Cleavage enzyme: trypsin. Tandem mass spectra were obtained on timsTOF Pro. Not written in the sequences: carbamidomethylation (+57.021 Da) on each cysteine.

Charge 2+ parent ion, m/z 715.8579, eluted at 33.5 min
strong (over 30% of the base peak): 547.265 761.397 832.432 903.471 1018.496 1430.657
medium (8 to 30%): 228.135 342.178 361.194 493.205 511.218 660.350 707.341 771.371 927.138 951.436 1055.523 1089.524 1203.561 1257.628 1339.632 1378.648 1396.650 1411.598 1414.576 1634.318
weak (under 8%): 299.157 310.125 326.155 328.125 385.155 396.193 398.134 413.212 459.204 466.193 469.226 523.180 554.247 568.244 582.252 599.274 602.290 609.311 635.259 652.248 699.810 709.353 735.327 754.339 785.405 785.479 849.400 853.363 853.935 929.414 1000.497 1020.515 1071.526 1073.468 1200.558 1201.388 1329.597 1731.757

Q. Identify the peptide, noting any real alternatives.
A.
#1 LNNADAATIADWR (0.98)

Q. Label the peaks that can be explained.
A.
mz,ion
228.135,b2
342.178,b3
361.194,y2
396.193,b4-NH3
413.212,b4
459.204,y3-NH3
511.218,b5-NH3
547.265,y4
582.252,b6-NH3
599.274,b6
602.290,y11²⁺
660.350,y5
707.341,prec-NH3²⁺
754.339,b8-NH3
761.397,y6
771.371,b8
832.432,y7
903.471,y8
1000.497,y9-H2O
1018.496,y9
1071.526,y10-H2O
1089.524,y10
1203.561,y11

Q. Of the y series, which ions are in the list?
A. y2, y4, y5, y6, y7, y8, y9, y10 and y11.

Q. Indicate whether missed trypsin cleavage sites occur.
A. None present.

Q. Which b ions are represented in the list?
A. b2, b3, b4, b6 and b8.

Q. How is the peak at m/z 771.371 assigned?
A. m/z 771.371 is identified as b8, representing the first 8 residues (LNNADAAT), charge 1+.